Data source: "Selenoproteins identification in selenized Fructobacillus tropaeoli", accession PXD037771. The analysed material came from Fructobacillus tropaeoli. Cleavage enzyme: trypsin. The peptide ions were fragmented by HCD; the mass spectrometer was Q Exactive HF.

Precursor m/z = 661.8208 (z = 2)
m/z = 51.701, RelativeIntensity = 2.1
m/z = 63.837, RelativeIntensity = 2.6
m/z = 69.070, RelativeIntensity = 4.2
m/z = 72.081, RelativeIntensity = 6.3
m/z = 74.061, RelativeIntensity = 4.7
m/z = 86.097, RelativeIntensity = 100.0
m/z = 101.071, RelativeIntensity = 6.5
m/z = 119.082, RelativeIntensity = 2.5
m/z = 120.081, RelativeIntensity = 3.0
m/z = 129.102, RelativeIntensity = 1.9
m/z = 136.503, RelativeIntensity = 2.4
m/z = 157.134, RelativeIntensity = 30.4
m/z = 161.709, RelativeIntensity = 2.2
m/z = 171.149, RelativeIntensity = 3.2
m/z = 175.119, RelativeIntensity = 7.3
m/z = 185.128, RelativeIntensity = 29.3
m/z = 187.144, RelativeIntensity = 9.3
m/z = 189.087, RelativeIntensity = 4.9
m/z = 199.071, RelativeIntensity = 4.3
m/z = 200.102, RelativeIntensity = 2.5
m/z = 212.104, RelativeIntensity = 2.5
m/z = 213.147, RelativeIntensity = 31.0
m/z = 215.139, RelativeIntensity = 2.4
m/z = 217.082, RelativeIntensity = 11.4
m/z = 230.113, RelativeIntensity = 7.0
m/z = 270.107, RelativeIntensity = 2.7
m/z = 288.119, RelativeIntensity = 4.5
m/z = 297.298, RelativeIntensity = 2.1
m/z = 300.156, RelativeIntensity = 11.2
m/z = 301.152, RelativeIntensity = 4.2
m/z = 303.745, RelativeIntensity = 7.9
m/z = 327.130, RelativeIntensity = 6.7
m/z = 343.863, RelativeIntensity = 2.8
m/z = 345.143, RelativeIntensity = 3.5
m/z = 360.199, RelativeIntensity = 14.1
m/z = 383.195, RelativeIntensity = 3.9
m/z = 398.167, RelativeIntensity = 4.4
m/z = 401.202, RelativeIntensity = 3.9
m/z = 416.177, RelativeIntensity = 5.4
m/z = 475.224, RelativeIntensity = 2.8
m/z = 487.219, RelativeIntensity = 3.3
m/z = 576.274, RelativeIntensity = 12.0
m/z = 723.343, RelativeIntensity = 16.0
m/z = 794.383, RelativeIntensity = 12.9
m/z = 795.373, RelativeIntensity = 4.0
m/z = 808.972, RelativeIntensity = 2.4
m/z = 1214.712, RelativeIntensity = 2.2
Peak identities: 86.097 immonium L/I | 157.134 a2 | 185.128 b2 | 723.343 y6 | 360.199 y3 | 794.383 y7 | 576.274 y5 | 217.082 internal DT | 300.156 b3 | 175.119 y1 | 230.113 internal TQ | 327.130 internal DTQ-H2O | 101.071 immonium Q | 416.177 internal ADTQ | 189.087 internal DT-CO | 74.061 immonium T | 288.119 internal ADT | 199.071 internal DT-H2O | 301.152 internal TQA | 383.195 b4-H2O | 401.202 b4 | 345.143 internal DTQ | 120.081 immonium F | 475.224 y4 | 270.107 internal ADT-H2O | 200.102 internal QA | 212.104 internal TQ-H2O
Assignment: IADTQAFTDNAR
Confidence: almost certain, 99%
Molecular formula: C55H87N17O21
Calculated mass: 1321.6262 Da
Mass error: +0.6 ppm
Bonds covered: 9 of 11
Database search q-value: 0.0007
Observed mass: 1321.627 Da
Residues the ladder does not order: I1-A2, N10-A11